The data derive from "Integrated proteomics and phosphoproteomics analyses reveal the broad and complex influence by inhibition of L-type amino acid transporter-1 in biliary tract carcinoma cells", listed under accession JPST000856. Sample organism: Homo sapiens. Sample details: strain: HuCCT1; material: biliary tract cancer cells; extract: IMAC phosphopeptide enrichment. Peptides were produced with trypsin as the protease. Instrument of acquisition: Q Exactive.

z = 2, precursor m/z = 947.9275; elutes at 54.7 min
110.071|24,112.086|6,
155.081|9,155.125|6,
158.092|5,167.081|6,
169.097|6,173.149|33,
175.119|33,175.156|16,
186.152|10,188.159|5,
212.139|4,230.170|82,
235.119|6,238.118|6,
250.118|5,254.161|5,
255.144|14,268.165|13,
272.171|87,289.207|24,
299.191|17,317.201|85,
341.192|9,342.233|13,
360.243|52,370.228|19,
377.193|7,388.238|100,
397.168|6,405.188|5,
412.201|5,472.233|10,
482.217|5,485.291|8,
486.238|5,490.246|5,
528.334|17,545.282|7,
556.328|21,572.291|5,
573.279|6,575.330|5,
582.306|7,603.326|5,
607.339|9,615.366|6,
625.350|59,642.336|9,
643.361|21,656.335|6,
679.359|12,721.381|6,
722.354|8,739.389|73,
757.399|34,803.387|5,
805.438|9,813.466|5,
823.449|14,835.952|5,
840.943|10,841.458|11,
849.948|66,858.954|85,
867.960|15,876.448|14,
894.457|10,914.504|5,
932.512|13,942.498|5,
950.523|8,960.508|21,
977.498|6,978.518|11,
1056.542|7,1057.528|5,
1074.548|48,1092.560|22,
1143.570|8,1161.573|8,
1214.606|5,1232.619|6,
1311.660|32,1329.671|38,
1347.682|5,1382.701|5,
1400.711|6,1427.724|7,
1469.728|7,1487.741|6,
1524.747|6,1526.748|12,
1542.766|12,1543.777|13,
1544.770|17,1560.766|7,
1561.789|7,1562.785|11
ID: [TMT6plex]-SAPAS[Phospho]PTHPGLMS[Phospho]PR
Match probability: 85%
Not ruled out: [TMT6plex]-SAPASPT[Phospho]HPGLMS[Phospho]PR 10%
Mods: a TMT 6/10/11-plex tag on the N-terminus, phosphorylation on S5 and phosphorylation on S13
Precursor error: -0.4 ppm
Bonds covered: 6 of 14
Organism: Homo sapiens
Measured neutral mass: 1893.840 Da
Stretches of unproven order: S5-S13
Peak labels under the best match: imm. H at 110.071 | imm. R-NH3 at 112.086 | int. PG at 155.081 | y1-NH3 at 158.092 | int. AP at 169.097 | y1 at 175.119 | tag ion at 230.170 | int. HP at 235.119 | y2-H2O at 254.161 | y2-NH3 at 255.144 | int. PGL at 268.165 | y2 at 272.171 | a1 at 289.207 | b1 at 317.201 | y3-H3PO4 at 341.192 | a2 at 360.243 | b2-H2O at 370.228 | b2 at 388.238 | y4-H3PO4 at 472.233 | b3 at 485.291 | a4 at 528.334 | b4 at 556.328 | int. PTHPGL at 603.326 | b5-H3PO4 at 625.350 | y6-H3PO4 at 642.336 | y7-H3PO4 at 739.389 | b7-H3PO4 at 823.449 | y8-H3PO4 at 876.448 | b8-H3PO4 at 960.508 | y9-H3PO4 at 977.498 | y10-H3PO4 at 1074.548